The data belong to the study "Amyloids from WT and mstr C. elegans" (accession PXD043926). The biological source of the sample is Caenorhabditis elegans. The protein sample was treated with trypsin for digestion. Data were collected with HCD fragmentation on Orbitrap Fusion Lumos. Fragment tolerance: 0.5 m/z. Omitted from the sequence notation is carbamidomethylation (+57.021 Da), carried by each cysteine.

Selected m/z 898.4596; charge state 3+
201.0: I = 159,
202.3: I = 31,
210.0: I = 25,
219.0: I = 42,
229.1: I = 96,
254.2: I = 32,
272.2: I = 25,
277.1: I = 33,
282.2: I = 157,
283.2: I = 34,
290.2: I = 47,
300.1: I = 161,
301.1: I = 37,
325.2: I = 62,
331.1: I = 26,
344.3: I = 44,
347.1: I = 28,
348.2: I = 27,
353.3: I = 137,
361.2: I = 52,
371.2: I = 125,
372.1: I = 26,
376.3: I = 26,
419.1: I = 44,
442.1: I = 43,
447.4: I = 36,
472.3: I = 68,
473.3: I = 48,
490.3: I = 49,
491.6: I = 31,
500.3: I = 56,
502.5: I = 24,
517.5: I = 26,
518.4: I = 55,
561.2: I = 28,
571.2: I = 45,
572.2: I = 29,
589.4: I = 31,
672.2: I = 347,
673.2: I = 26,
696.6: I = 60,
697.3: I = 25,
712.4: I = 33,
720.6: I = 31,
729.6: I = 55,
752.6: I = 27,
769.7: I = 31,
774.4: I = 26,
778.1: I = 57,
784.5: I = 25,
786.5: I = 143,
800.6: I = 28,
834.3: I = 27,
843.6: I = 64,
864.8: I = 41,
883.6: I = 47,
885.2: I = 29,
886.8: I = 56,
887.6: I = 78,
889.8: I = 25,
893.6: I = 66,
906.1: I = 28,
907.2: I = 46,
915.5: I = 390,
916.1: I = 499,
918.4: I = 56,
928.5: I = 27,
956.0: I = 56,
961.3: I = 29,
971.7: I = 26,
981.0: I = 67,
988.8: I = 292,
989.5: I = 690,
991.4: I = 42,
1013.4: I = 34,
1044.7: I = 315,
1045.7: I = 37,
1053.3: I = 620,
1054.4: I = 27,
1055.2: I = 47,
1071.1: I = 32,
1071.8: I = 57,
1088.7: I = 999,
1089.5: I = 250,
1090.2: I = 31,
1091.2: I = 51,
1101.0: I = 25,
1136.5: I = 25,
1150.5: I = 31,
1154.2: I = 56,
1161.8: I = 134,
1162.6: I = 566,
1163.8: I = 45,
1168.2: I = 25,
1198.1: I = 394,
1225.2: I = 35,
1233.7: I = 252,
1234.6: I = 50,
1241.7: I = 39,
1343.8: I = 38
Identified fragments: 1088.7 y20^2, 989.5 y18^2, 1053.3 y19^2, 915.5 y17^2, 672.2 y12^2, 300.1 b3, 201.0 a2, 282.2 b3-H2O, 353.3 b4-H2O, 1161.8 y21^2, 371.2 b4, 229.1 b2, 843.6 y15^2, 372.1 b4 M+1, 331.1 y3
Peptide: EVAAFAQFGSDLDASTQQLLNRGVR [99%]
Modified residues: none
Chemical formula: C116H185N35O39
Theoretical neutral mass: 2692.3569 Da
Mass error: +0.0 ppm
Matched intensity: 42%
Cleavages seen: 10 of 24
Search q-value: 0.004
Species: Caenorhabditis elegans
Order not shown by the fragments: E1-V2, G9-S10, D11-D13, A14-R22, G23-R25